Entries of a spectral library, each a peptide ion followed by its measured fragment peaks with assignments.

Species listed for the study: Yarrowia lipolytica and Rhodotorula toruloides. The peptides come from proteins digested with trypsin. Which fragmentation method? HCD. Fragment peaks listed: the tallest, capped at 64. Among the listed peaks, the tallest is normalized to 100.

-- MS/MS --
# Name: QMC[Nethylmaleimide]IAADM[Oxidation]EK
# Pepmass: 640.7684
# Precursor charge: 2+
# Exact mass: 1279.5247
> mz: 110.0710 relInt: 9
> mz: 112.1628 relInt: 6
> mz: 113.6391 relInt: 8
> mz: 115.0860 relInt: 9
> mz: 120.0802 relInt: 9
> mz: 123.1051 relInt: 6
> mz: 126.8986 relInt: 7
> mz: 127.1650 relInt: 7
> mz: 129.1018 relInt: 20 label: y1-H2O
> mz: 147.1118 relInt: 13 label: y1
> mz: 150.3533 relInt: 8
> mz: 157.1333 relInt: 16
> mz: 167.0821 relInt: 16
> mz: 175.1183 relInt: 19
> mz: 178.3114 relInt: 13
> mz: 178.3259 relInt: 17
> mz: 184.1068 relInt: 17
> mz: 185.1295 relInt: 12
> mz: 186.1243 relInt: 10
> mz: 201.0694 relInt: 21
> mz: 232.1113 relInt: 16 label: a2
> mz: 240.1326 relInt: 18
> mz: 240.4782 relInt: 11
> mz: 260.1078 relInt: 14 label: b2
> mz: 311.1721 relInt: 16
> mz: 312.1715 relInt: 15
> mz: 401.2204 relInt: 11
> mz: 423.1982 relInt: 17 label: y3
> mz: 456.1744 relInt: 31
> mz: 470.2547 relInt: 12
> mz: 471.1371 relInt: 42 label: b3-NH3
> mz: 512.2524 relInt: 15
> mz: 528.7710 relInt: 18
> mz: 599.7668 relInt: 31
> mz: 608.3158 relInt: 22
> mz: 609.2581 relInt: 27 label: y5
> mz: 616.2948 relInt: 20 label: y6-CH4SO
> mz: 622.3050 relInt: 18
> mz: 631.7662 relInt: 100 label: parent-H2O²⁺
> mz: 645.3121 relInt: 23
> mz: 680.2929 relInt: 66 label: y6
> mz: 793.3837 relInt: 25 label: y7
> mz: 848.4172 relInt: 13
> mz: 957.4313 relInt: 22
> mz: 1021.4404 relInt: 40 label: y8
> mz: 1056.5253 relInt: 17
Confidence: 0.99

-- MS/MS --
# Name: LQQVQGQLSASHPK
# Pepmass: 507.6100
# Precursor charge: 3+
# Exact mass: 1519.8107
> mz: 129.0650 relInt: 5
> mz: 131.1166 relInt: 15
> mz: 178.3126 relInt: 4
> mz: 178.3296 relInt: 5
> mz: 183.1119 relInt: 5
> mz: 186.0857 relInt: 14 label: int. QG
> mz: 200.1371 relInt: 7 label: int. QV-CO
> mz: 208.0962 relInt: 4
> mz: 225.1217 relInt: 13 label: b2-NH3
> mz: 226.1527 relInt: 4 label: y2-H2O
> mz: 228.1323 relInt: 10 label: int. QV
> mz: 242.1485 relInt: 37 label: b2
> mz: 244.1639 relInt: 28 label: y2
> mz: 296.1336 relInt: 4 label: int. ASH
> mz: 297.1179 relInt: 7
> mz: 299.1704 relInt: 12 label: int. GQL
> mz: 313.6667 relInt: 7 label: y6²⁺
> mz: 314.1435 relInt: 7 label: int. QGQ
> mz: 327.6816 relInt: 11
> mz: 336.1935 relInt: 7
> mz: 339.1634 relInt: 9
> mz: 353.1798 relInt: 4 label: b3-NH3
> mz: 355.1707 relInt: 5
> mz: 356.1907 relInt: 6 label: int. QQV
> mz: 370.2071 relInt: 29 label: b3
> mz: 381.2233 relInt: 6 label: y3
> mz: 383.1661 relInt: 10 label: int. SASH
> mz: 396.1883 relInt: 5
> mz: 413.2151 relInt: 5 label: int. QVQG
> mz: 425.2282 relInt: 6 label: y8-H2O²⁺
> mz: 458.2817 relInt: 6
> mz: 462.7461 relInt: 7 label: y9²⁺
> mz: 468.2553 relInt: 13 label: y4
> mz: 469.2754 relInt: 22 label: b4
> mz: 496.2542 relInt: 8
> mz: 501.9386 relInt: 4 label: parent-NH3³⁺
> mz: 517.7715 relInt: 8 label: y10-H2O²⁺
> mz: 518.2635 relInt: 11 label: y10-NH3²⁺
> mz: 524.2468 relInt: 6
> mz: 526.7748 relInt: 5 label: y10²⁺
> mz: 539.2930 relInt: 32 label: y5
> mz: 576.3112 relInt: 15 label: y11²⁺
> mz: 580.3062 relInt: 5 label: b5-NH3
> mz: 597.3326 relInt: 14 label: b5
> mz: 622.8200 relInt: 5
> mz: 626.3246 relInt: 100 label: y6
> mz: 631.3344 relInt: 29 label: y12-H2O²⁺
> mz: 637.3318 relInt: 5 label: b6-NH3
> mz: 640.3401 relInt: 28 label: y12²⁺
> mz: 651.3192 relInt: 4
> mz: 654.3557 relInt: 10 label: b6
> mz: 671.3833 relInt: 8
> mz: 695.3624 relInt: 8 label: y13-H2O²⁺
> mz: 695.8584 relInt: 10 label: y13-NH3²⁺
> mz: 704.3699 relInt: 5 label: y13²⁺
> mz: 739.4089 relInt: 58 label: y7
> mz: 765.3873 relInt: 9 label: b7-NH3
> mz: 782.4141 relInt: 21 label: b7
> mz: 867.4625 relInt: 5 label: y8
> mz: 907.4590 relInt: 7 label: y9-NH3
> mz: 924.4871 relInt: 27 label: y9
> mz: 1018.5019 relInt: 4
> mz: 1035.5225 relInt: 4 label: y10-NH3
> mz: 1052.5452 relInt: 12 label: y10
Confidence: 0.99

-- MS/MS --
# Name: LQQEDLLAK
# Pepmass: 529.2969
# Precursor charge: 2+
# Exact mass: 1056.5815
> mz: 129.1017 relInt: 3 label: y1-H2O
> mz: 130.0856 relInt: 3 label: y1-NH3
> mz: 131.1173 relInt: 22
> mz: 136.0751 relInt: 9
> mz: 147.1122 relInt: 7 label: y1
> mz: 157.1329 relInt: 2 label: int. LA-CO
> mz: 185.1280 relInt: 4 label: int. LA
> mz: 197.1279 relInt: 1
> mz: 200.1390 relInt: 1 label: y2-H2O
> mz: 208.0963 relInt: 4
> mz: 214.1543 relInt: 3 label: a2
> mz: 218.1493 relInt: 12 label: y2
> mz: 225.1228 relInt: 16 label: b2-NH3
> mz: 240.0974 relInt: 4 label: int. QE-H2O
> mz: 242.1493 relInt: 40 label: b2
> mz: 257.1242 relInt: 1 label: int. QQ
> mz: 258.1075 relInt: 1 label: int. QE
> mz: 303.1698 relInt: 1
> mz: 331.2336 relInt: 8 label: y3
> mz: 345.1442 relInt: 19
> mz: 348.1916 relInt: 3
> mz: 353.1822 relInt: 1 label: b3-NH3
> mz: 370.2079 relInt: 3 label: b3
> mz: 373.1339 relInt: 1 label: int. QED
> mz: 399.7208 relInt: 4 label: y7-H2O²⁺
> mz: 408.7267 relInt: 2 label: y7²⁺
> mz: 441.1978 relInt: 1
> mz: 444.3174 relInt: 7 label: y4
> mz: 450.7186 relInt: 4
> mz: 455.2372 relInt: 3
> mz: 463.7505 relInt: 27 label: y8-H2O²⁺
> mz: 464.2434 relInt: 5 label: y8-NH3²⁺
> mz: 468.2092 relInt: 1
> mz: 469.1924 relInt: 3
> mz: 471.2444 relInt: 1 label: int. EDLL
> mz: 472.7558 relInt: 11 label: y8²⁺
> mz: 484.1672 relInt: 4
> mz: 486.2188 relInt: 3 label: int. QEDL
> mz: 511.7786 relInt: 5
> mz: 512.2711 relInt: 3
> mz: 520.7841 relInt: 11 label: parent-NH3²⁺
> mz: 559.3447 relInt: 8 label: y5
> mz: 571.3093 relInt: 1
> mz: 580.2242 relInt: 1
> mz: 582.2767 relInt: 2
> mz: 597.2509 relInt: 4 label: b5-NH3
> mz: 599.3032 relInt: 3
> mz: 614.2776 relInt: 1 label: b5
> mz: 670.3499 relInt: 4
> mz: 688.3861 relInt: 21 label: y6
> mz: 710.3354 relInt: 2 label: b6-NH3
> mz: 727.3607 relInt: 2 label: b6
> mz: 781.3947 relInt: 1
> mz: 798.4319 relInt: 10 label: y7-H2O
> mz: 799.4175 relInt: 25 label: y7-NH3
> mz: 816.4438 relInt: 100 label: y7
> mz: 840.4437 relInt: 1 label: b7
> mz: 910.4510 relInt: 2
> mz: 926.4913 relInt: 1 label: y8-H2O
> mz: 927.4755 relInt: 24 label: y8-NH3
> mz: 944.5014 relInt: 7 label: y8
Confidence: 0.99